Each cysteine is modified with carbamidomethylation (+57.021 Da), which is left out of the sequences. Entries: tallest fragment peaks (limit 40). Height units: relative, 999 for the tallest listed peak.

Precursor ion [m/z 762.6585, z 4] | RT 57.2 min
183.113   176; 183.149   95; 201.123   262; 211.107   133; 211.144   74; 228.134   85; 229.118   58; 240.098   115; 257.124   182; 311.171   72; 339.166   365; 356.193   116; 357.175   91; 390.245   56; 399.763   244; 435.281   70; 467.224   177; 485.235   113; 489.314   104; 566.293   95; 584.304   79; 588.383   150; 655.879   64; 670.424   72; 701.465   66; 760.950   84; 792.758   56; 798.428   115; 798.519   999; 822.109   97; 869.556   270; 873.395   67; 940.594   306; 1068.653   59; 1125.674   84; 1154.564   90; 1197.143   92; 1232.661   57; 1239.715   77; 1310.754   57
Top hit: EVQQVAPTNTSKDEPIANGQAAPIVVSRK (0.99)
Mods: none
Molecular formula: C130H219N39O45
Theoretical neutral mass: 3046.6047 Da
Error: +0.1 ppm
Matched intensity: 88%
Bonds covered: 17 of 28
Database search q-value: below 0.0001
From protein: Venom dipeptidyl peptidase 4 (LOC113501552, A0A7E5WD01)
Residues: 469-497
Taxon: Trichoplusia ni
Measured neutral mass: 3046.605 Da
Stretches of unproven order: E1-V2, P7-E14, P15-I16, S27-K29
Peak annotations:
* 183.149 = int PI-CO
* 201.123 = a2
* 211.107 = b2-H2O
* 211.144 = int PI
* 228.134 = int VQ
* 229.118 = b2
* 257.124 = int QQ
* 339.166 = b3-H2O
* 356.193 = int VQQ
* 357.175 = b3
* 390.245 = y3
* 399.763 = y7 2+
* 435.281 = y8 2+
* 467.224 = b4-H2O
* 485.235 = b4
* 489.314 = y4
* 566.293 = b5-H2O
* 584.304 = b5
* 588.383 = y5
* 655.879 = y13 2+
* 701.465 = y6
* 760.950 = y15 2+
* 798.428 = y23 3+
* 798.519 = y7
* 822.109 = y24 3+
* 869.556 = y8
* 940.594 = y9
* 1068.653 = y10
* 1125.674 = y11
* 1197.143 = y23 2+
* 1232.661 = y24 2+
* 1239.715 = y12
* 1310.754 = y13

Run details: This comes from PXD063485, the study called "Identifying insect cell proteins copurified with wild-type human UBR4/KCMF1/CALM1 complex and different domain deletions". The sample was taken from Trichoplusia ni. Recorded for this sample: strain: High Five cells; material: purified recombinant human UBR4/KCMF1/CALM1 complex with copurified insect proteins; extract: HisTrap affinity and size-exclusion purification. Proteins were proteolysed with trypsin. For these measurements the instrument was Orbitrap Exploris 480 and fragmentation was done by HCD.